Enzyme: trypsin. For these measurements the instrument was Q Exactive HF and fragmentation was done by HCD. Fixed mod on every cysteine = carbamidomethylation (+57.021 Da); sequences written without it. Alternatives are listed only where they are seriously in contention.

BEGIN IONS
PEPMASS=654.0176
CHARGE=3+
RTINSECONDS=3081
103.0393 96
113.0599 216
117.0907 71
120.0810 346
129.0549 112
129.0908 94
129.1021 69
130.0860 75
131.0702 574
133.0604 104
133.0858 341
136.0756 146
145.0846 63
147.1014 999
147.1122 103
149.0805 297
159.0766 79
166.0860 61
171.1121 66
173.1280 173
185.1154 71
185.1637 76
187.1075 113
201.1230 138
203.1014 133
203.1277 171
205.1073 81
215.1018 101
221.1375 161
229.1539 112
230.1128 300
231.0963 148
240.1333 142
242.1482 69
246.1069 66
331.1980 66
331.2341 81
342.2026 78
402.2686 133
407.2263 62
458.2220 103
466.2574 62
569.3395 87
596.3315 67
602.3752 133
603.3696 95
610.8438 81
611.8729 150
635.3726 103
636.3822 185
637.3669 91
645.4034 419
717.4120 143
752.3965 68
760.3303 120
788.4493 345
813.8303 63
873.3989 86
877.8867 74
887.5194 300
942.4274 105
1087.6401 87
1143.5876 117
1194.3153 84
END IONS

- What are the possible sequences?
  {"TEACGIAGLSIVADSLAAIK": "near certain"}

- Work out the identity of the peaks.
  147.1122 = y1, 331.2341 = y3, 402.2686 = y4, 602.3752 = y6, 717.4120 = y7, 788.4493 = y8, 887.5194 = y9, 1087.6401 = y11, 231.0963 = b2, 760.3303 = b8, 873.3989 = b9, 129.1021 = y1-H2O, 130.0860 = y1-NH3, 942.4274 = b10-H2O, 203.1014 = a2, 242.1482 = internal GIA

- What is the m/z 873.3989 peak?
  The peak at m/z 873.3989 is b9: the first 9 residues (TEACGIAGL), charge 1+.

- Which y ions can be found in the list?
  y1, y3, y4, y6, y7, y8, y9 and y11.

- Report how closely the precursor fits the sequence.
  Calc. m/z 654.0188, error -1.9 ppm.